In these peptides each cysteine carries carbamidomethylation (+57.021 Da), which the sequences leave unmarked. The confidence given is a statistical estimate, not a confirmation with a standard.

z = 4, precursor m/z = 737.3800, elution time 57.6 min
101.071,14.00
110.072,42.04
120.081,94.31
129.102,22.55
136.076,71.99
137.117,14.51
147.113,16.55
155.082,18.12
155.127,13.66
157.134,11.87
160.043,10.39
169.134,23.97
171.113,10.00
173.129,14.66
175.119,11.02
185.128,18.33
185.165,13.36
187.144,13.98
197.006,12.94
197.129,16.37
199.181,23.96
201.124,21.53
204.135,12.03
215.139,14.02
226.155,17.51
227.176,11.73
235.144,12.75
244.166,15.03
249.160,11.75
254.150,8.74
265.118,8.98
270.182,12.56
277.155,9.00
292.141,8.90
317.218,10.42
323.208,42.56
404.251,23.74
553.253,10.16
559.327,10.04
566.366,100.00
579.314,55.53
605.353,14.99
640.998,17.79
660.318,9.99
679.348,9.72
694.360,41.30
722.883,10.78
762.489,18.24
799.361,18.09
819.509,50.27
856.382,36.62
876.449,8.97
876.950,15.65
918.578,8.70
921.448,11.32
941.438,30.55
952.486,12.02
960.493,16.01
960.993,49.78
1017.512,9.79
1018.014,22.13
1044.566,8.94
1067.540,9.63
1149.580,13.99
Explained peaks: 110.072 = imm H, 120.081 = imm F, 129.102 = y1-18, 136.076 = imm Y, 147.113 = y1, 155.082 = b2, 157.134 = internal AI-28, 169.134 = internal PV-28, 171.113 = internal IG, 185.128 = internal AI, 197.129 = internal PV, 226.155 = y2-18, 244.166 = y2, 254.150 = internal VGP, 292.141 = b3, 323.208 = internal PPK, 553.253 = b5, 566.366 = y5, 660.318 = b12(2+), 762.489 = y7, 799.361 = b14(2+), 819.509 = y8, 856.382 = b15(2+), 918.578 = y9, 941.438 = b17(2+)
Rank 1: GPHFNPSAIHNFYDNIGFVGPVPPKPK
How sure: 99%
Chemical formula: C140H200N36O35
Theoretical neutral mass: 2945.4977 Da
Error: -2.3 ppm
Explained intensity: 53%
Backbone bonds with an ion: 13 of 26
Protein match: TGF-beta-activated kinase 1 and MAP3K7-binding protein 2 (TAB2, Q9NYJ8)
Taxon: Homo sapiens
Observed mass: 2945.491 Da
Residues the ladder does not order: G1-P2, F4-N5, P6-F12, Y13-D14, I16-G17, P21-V22, P23-K25

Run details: The origin of the sample is Homo sapiens. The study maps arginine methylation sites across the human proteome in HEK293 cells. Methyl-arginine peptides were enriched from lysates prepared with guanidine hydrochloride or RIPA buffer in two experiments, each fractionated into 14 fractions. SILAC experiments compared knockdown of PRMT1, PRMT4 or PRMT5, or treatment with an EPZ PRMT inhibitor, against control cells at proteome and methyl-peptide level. Sample details: strain: HEK293; material: cells; extract: total proteome; method: SILAC labelling; fraction: 12. For digestion, trypsin was used. Frag. method: HCD.